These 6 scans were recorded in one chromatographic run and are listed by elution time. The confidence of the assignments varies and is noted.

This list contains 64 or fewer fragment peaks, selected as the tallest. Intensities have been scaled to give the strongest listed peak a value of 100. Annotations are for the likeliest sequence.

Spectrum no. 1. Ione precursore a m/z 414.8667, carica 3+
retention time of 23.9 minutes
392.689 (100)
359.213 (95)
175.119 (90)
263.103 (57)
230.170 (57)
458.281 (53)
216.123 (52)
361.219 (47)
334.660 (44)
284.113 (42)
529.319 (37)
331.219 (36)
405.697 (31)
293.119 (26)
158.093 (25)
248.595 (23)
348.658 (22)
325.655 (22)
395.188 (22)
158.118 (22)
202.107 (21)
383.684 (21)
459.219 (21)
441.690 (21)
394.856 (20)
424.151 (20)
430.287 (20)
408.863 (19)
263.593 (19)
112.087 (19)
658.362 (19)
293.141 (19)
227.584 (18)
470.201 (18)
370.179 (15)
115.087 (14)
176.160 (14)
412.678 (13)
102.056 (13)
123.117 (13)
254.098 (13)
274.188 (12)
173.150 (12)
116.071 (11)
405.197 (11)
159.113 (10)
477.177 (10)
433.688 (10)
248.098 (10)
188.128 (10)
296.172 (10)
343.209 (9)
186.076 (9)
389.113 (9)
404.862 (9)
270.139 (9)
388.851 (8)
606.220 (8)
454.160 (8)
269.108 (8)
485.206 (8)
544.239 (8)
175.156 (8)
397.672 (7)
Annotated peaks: 102.056 imm. E, 112.087 imm. R-NH3, 158.093 y1-NH3, 175.119 y1, 230.170 whole tag, 248.595 y4-H2O++, 274.188 y2, 284.113 y5-H2O++, 293.119 y5++, 331.219 a1, 343.209 y3-H2O, 359.213 b1, 361.219 y3, 408.863 precursor-H2O+++, 430.287 a2, 433.688 y8-H2O++, 458.281 b2, 529.319 b3, 658.362 b4
Ranked matches:
- [TMT6plex]-EVAEADSVR with a calcium ion in place of two protons (+37.947 Da) (unlocalised) (confidence 90%)
Observed mass: 1241.578 Da

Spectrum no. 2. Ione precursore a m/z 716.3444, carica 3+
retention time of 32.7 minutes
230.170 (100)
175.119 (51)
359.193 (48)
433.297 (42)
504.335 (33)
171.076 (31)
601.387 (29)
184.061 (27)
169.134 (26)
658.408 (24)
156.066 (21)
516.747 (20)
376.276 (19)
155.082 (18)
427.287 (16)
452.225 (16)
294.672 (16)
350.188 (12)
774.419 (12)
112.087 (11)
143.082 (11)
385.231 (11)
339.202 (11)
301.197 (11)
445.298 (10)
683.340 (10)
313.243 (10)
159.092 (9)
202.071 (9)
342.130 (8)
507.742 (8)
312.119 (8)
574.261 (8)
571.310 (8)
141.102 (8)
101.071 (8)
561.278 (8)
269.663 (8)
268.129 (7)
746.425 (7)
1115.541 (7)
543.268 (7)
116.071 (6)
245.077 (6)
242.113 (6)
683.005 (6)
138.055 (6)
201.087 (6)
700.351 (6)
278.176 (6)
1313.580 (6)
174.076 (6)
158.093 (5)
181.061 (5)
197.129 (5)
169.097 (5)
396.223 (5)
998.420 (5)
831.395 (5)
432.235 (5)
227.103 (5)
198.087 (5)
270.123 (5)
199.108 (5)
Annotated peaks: 101.071 imm. Q, 112.087 imm. R-NH3, 158.093 y1-NH3, 159.092 imm. W, 175.119 y1, 230.170 whole tag, 294.672 y4++, 342.130 internal-PED, 350.188 y5-H2O++, 359.193 y5++, 385.231 y3-NH3, 452.225 y7++, 507.742 y8-H2O++, 516.747 y8++, 543.268 internal-EWAR, 571.310 y4-NH3, 574.261 y9++, 700.351 y5-NH3, 746.425 a4, 774.419 b4, 1115.541 b7
Ranked matches:
- [TMT6plex]-TQSK[Succinyl]PEDEADEWARR (confidence 90%)
Modified residues: a TMT 6/10/11-plex tag on the N-terminus and succinylation on K4
Elemental formula: C87[13C]4H140N25[15N]O34
Bond coverage: 7 of 14
Observed mass: 2146.011 Da
Order not shown by the fragments: T1-K4, P5-E6, A9-D10, W12-R14

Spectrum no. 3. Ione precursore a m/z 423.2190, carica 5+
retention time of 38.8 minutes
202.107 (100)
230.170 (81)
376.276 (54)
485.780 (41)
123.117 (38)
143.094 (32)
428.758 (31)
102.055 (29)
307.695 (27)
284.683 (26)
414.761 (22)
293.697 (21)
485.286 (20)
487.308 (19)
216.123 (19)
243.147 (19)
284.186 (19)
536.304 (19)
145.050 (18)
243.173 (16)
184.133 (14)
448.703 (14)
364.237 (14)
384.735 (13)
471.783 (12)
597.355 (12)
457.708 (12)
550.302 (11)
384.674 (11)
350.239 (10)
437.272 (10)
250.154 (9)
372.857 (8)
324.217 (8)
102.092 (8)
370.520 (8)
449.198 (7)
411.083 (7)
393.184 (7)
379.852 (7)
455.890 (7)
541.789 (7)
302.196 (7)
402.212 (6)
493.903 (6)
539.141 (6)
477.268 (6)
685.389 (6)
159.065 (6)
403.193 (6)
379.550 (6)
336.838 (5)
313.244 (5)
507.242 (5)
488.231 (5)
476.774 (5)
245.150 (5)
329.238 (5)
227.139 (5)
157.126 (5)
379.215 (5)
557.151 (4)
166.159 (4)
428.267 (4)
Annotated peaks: 102.055 imm. E, 230.170 whole tag, 243.173 b2++, 307.695 b3++, 329.238 b1, 364.237 b4++, 376.276 y1, 384.674 y4-NH3++, 393.184 y4++, 411.083 internal-ENE[Cation:Ca], 428.758 b5++, 448.703 y5-H2O++, 449.198 y5-NH3++, 457.708 y5++, 476.774 b6-H2O++, 477.268 b6-NH3++, 485.780 b6++, 487.308 y2-NH3, 507.242 y6++, 539.141 internal-ENE[Cation:Ca]Q, 541.789 b7-NH3++, 550.302 b7++, 597.355 b3-NH3
Ranked matches:
- [TMT6plex]-VRELENEVENEQK[TMT6plex] with a calcium ion in place of two protons (+37.947 Da) (unlocalised) (confidence 90%)
Observed mass: 2111.059 Da

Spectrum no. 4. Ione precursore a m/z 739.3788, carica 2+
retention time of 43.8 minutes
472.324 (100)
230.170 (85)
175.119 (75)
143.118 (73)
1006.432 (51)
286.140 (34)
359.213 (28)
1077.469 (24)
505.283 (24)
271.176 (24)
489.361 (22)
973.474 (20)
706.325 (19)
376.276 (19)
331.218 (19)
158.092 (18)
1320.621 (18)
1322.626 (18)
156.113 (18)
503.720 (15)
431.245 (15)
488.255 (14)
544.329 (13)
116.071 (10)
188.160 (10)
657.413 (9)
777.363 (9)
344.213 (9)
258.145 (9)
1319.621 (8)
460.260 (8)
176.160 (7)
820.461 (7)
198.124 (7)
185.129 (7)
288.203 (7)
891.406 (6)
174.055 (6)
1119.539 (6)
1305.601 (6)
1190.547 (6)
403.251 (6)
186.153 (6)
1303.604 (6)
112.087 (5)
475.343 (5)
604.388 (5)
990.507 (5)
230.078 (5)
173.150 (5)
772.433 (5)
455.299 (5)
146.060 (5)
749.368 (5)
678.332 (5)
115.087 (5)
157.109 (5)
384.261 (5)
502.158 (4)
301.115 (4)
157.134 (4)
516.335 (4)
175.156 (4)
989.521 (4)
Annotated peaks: 112.087 imm. R-NH3, 157.109 y1-H2O, 157.134 internal-AL-CO, 158.092 y1-NH3, 175.119 y1, 185.129 internal-AL, 230.078 internal-ND, 230.170 whole tag, 271.176 y2-NH3, 288.203 y2, 301.115 internal-AND, 331.218 a1, 359.213 b1, 384.261 y3-NH3, 455.299 y4-NH3, 460.260 a2, 472.324 y4, 488.255 b2, 678.332 a3, 706.325 b3, 749.368 a4, 772.433 y7, 777.363 b4, 891.406 b5, 973.474 y8-NH3, 990.507 y8, 1006.432 b6, 1077.469 b7, 1119.539 y9, 1190.547 b8
Ranked matches:
- [TMT6plex]-EEW[Dioxidation]ANDALLR (confidence 90%)
Modified residues: a TMT 6/10/11-plex tag on the N-terminus and dioxidation on W3
Elemental formula: C61[13C]4H101N16[15N]O22
Bond coverage: 9 of 9
Observed mass: 1476.743 Da
Order not shown by the fragments: none

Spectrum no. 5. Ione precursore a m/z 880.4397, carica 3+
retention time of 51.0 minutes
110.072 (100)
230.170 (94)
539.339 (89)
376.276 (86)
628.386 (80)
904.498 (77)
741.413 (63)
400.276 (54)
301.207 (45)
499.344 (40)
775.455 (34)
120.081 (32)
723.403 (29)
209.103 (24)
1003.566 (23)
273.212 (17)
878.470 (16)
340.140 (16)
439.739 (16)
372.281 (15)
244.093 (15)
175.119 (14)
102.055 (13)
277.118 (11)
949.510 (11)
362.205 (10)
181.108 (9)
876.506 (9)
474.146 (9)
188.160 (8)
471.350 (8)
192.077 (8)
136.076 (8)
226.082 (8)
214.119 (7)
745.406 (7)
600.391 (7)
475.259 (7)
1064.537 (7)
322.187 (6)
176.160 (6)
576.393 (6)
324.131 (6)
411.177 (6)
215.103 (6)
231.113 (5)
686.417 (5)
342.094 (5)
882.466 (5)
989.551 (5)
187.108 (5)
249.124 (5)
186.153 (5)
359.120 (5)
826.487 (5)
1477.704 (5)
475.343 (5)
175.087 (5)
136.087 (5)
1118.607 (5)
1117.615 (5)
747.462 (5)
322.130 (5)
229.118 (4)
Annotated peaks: 102.055 imm. E, 110.072 imm. H, 120.081 imm. F, 136.076 imm. Y, 181.108 internal-AH-CO, 187.108 internal-DV-CO, 209.103 internal-AH, 214.119 internal-VN, 215.103 internal-DV, 226.082 internal-NE-H2O, 229.118 internal-VE, 230.170 whole tag, 244.093 internal-NE, 249.124 internal-EF-CO, 273.212 a1, 277.118 internal-EF, 301.207 b1, 324.131 internal-DAH, 340.140 internal-HW[Oxidation], 359.120 internal-NED, 372.281 a2, 376.276 y1, 400.276 b2, 411.177 internal-AHW[Oxidation], 439.739 y4++, 471.350 a3, 474.146 internal-NEDD, 475.259 y5++, 499.344 b3, 539.339 y2, 600.391 a4, 628.386 b4, 723.403 y3-H2O, 741.413 y3, 747.462 a5, 775.455 b5, 876.506 a6, 878.470 y4, 904.498 b6, 949.510 y5, 1003.566 b7, 1064.537 y6, 1117.615 b8
Ranked matches:
- [TMT6plex]-AVVEFEVNEDDVDAHW[Oxidation]YK[TMT6plex] (confidence 75%)
Observed mass: 2638.297 Da

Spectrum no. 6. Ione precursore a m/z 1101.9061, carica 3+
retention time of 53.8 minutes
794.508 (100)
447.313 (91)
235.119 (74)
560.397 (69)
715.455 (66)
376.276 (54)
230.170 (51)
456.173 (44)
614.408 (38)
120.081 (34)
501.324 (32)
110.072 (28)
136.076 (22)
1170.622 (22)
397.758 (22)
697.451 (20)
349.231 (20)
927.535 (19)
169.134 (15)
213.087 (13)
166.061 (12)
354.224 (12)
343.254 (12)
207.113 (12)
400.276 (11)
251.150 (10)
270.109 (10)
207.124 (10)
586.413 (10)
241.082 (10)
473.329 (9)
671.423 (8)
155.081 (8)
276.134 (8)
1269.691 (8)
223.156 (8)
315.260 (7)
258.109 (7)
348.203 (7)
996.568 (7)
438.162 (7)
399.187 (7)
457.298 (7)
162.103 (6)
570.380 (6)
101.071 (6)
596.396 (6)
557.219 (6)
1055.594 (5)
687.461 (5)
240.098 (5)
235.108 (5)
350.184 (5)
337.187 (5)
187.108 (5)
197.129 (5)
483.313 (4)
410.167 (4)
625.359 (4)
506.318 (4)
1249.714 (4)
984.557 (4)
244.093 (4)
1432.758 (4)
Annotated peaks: 101.071 imm. Q, 110.072 imm. H, 120.081 imm. F, 136.076 imm. Y, 155.081 internal-GP, 169.134 internal-PV-CO, 187.108 internal-VS, 197.129 internal-PV, 207.113 internal-SF-CO, 207.124 internal-PH-CO, 213.087 internal-PD, 223.156 internal-HL-CO, 230.170 whole tag, 235.108 internal-SF, 235.119 internal-PH, 240.098 internal-QE-H2O, 244.093 internal-DGA, 251.150 internal-HL, 258.109 internal-QE, 270.109 internal-PDG, 276.134 internal-FQ, 315.260 a1, 343.254 b1, 348.203 internal-PHL, 349.231 y4++, 376.276 y1, 397.758 y5++, 399.187 internal-PVSD, 400.276 b2, 447.313 y2, 456.173 internal-PDGAD, 473.329 a3, 483.313 b3-H2O, 501.324 b3, 560.397 y3, 586.413 a4, 596.396 b4-H2O, 614.408 b4, 625.359 y10++, 687.461 a5, 697.451 y4, 715.455 b5, 794.508 y5, 927.535 b7, 984.557 b8, 996.568 y7, 1055.594 b9, 1170.622 b10, 1249.714 y10, 1269.691 b11, 1432.758 b12
Ranked matches:
- [TMT6plex]-LGTITPDGADVYSFQEEGPVSDPHLAK[TMT6plex] picked at isotope +2 (confidence 98%)
Modified residues: a TMT 6/10/11-plex tag on the N-terminus and a TMT 6/10/11-plex tag on K27
Elemental formula: C142[13C]8H231N33[15N]2O48
Bond coverage: 18 of 26
Observed mass: 3302.696 Da (M+2 peak)
Order not shown by the fragments: P6-D7, S13-E17, G18-V20, S21-D22

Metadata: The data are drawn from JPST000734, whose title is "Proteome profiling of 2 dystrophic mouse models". Material from Mus musculus was analysed. Experimental condition: strain: C57BL/6 background; material: tibialis anterior muscle; health: mixed: healthy and Duchenne muscular dystrophy models; time: 16 weeks of age; multiplexed genotypes: wild type, mdx, mdx52 (3 mice each); fraction: IEF fraction 21. Digestion enzyme: trypsin. Acquisition: HCD on Q Exactive.